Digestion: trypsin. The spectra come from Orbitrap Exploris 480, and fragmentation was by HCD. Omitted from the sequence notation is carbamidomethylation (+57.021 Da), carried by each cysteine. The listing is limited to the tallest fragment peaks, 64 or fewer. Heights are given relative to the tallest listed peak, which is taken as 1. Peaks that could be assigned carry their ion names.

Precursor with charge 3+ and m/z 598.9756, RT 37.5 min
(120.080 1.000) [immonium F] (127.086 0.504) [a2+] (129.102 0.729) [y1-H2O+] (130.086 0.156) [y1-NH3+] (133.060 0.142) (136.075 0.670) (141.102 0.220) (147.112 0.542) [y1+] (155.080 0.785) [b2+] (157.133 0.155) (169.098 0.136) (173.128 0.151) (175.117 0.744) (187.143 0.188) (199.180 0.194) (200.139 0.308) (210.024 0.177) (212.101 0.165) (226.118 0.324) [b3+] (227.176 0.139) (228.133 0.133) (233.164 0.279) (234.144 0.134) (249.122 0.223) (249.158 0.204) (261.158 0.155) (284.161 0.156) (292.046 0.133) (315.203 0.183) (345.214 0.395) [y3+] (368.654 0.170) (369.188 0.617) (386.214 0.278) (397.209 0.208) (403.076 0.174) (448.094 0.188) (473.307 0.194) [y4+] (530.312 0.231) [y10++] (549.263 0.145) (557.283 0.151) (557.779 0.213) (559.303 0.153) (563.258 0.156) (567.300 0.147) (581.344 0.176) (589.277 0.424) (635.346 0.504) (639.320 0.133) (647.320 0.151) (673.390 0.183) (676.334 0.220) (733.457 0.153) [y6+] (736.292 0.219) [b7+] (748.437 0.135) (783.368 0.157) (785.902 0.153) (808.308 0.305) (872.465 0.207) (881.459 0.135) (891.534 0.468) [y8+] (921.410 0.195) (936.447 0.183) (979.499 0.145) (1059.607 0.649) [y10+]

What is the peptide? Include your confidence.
{"GPATDFM[Oxidation]PAGTFIKPTK": 0.99}

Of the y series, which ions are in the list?
y1, y3, y4, y6, y8 and y10.

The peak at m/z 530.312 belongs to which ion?
The signal at m/z 530.312 is annotated y10++: the last 10 residues (PAGTFIKPTK), charge 2+.